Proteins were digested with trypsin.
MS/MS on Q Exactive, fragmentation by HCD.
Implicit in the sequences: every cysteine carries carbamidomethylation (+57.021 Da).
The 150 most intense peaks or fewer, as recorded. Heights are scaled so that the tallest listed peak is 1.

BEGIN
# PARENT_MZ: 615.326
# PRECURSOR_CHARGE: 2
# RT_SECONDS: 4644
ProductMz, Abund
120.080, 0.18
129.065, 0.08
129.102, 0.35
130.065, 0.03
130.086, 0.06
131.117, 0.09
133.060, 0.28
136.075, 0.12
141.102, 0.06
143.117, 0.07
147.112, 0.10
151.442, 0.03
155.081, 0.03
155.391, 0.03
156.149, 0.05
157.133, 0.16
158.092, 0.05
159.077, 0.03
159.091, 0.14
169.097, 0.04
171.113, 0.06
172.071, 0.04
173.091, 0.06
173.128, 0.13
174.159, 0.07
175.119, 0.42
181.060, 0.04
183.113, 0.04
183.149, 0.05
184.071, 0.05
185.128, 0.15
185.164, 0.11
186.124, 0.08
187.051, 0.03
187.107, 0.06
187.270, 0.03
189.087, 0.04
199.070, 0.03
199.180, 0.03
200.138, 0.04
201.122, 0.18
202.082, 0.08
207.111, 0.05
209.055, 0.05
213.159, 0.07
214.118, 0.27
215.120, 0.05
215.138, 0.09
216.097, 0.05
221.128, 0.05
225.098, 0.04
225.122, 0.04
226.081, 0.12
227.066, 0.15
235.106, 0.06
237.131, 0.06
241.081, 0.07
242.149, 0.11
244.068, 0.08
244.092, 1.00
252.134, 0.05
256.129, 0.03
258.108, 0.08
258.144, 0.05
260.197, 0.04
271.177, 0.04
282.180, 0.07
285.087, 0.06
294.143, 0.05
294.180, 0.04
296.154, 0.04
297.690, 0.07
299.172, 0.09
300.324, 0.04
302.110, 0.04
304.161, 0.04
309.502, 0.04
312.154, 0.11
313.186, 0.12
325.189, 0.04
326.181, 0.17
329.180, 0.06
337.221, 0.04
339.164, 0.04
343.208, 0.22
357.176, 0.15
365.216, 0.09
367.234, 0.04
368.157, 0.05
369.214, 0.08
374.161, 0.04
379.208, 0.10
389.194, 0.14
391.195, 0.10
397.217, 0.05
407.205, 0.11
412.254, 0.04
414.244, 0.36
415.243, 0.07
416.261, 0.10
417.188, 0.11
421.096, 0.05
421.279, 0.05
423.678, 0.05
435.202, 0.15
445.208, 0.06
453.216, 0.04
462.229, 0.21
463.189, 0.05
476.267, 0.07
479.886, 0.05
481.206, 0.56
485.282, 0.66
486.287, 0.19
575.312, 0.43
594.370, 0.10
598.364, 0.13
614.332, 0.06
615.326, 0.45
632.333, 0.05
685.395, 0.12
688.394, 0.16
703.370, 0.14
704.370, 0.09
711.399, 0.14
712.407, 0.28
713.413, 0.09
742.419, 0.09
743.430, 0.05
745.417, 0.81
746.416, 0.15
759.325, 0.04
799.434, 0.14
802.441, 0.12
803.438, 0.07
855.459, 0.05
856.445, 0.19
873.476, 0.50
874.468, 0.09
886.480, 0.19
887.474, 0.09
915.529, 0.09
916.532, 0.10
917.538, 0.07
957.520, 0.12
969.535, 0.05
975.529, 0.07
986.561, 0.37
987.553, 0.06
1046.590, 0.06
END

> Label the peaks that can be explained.
* 175.12 = y1
* 304.16 = y2
* 391.20 = y3
* 462.23 = y4
* 575.31 = y5
* 688.39 = y6
* 745.42 = y7
* 873.48 = y8
* 986.56 = y9
* 244.09 = b2
* 357.18 = b3
* 158.09 = y1-NH3
* 445.21 = y4-NH3
* 855.46 = y8-H2O
* 856.45 = y8-NH3
* 969.54 = y9-NH3
* 226.08 = b2-H2O
* 227.07 = b2-NH3
* 339.16 = b3-H2O
* 216.10 = a2
* 329.18 = a3
* 615.33 = p++
* 299.17 = internal-LQG
* 412.25 = internal-LQGI
* 746.42 = y7 M+1

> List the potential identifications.
DQLQGILASER (near certain)

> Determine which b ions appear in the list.
b2 and b3.